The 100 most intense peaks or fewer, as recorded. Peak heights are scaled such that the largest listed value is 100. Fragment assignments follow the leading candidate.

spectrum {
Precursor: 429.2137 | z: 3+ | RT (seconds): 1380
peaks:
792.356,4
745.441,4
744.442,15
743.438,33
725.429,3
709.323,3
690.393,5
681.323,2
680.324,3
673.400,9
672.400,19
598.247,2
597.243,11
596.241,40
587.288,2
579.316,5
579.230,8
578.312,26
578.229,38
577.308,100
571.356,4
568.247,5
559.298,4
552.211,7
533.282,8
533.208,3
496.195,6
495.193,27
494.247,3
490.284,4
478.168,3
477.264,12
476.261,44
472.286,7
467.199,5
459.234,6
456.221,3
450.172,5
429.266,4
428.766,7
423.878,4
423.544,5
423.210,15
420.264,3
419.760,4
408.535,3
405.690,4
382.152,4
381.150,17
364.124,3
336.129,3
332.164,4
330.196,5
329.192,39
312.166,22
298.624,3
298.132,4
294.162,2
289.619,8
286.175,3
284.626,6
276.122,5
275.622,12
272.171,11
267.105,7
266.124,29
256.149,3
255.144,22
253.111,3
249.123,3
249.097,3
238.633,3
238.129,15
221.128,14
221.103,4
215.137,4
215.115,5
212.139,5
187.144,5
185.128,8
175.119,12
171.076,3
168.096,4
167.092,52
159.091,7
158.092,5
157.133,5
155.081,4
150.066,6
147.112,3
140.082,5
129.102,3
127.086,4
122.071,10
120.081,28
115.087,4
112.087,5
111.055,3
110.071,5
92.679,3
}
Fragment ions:
  110.071 immonium H
  112.087 immonium R-NH3
  120.081 immonium F
  127.086 int GP-CO
  155.081 int GP
  158.092 y1-NH3
  167.092 a1
  168.096 a1 isotope
  175.119 y1
  187.144 int TL-CO
  215.137 int TL
  221.128 int TF-CO
  238.129 a2
  249.123 int TF
  255.144 y2-NH3
  256.149 y2-NH3 isotope
  266.124 b2
  272.171 y2
  289.619 b5-H2O++
  298.624 b5++
  312.166 y3-NH3
  329.192 y3
  330.196 y3 isotope
  381.150 b3
  382.152 b3 isotope
  405.690 b7++
  423.210 precursor-H2O+++
  423.544 precursor-H2O+++ isotope
  423.878 precursor-H2O+++ 2nd isotope
  459.234 y4-NH3
  467.199 a4
  476.261 y4
  477.264 y4 isotope
  478.168 b4-NH3
  495.193 b4
  496.195 b4 isotope
  559.298 y5-H2O
  568.247 a5
  577.308 y5
  578.229 b5-H2O
  578.312 y5 isotope
  579.230 b5-H2O isotope
  579.316 y5 2nd isotope
  596.241 b5
  597.243 b5 isotope
  598.247 b5 2nd isotope
  690.393 y6
  709.323 b6
  792.356 b7-H2O
Assignment: [+57.0215]-HADNTLTFGPR, tentative, 45% or H[+57.0215]ADNTLTFGPR, doubtful, 25%
Same sequence; the site is what is uncertain.

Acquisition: Sample details: method: data-dependent acquisition. Proteolytic enzyme: trypsin. Fragmentation mode: HCD.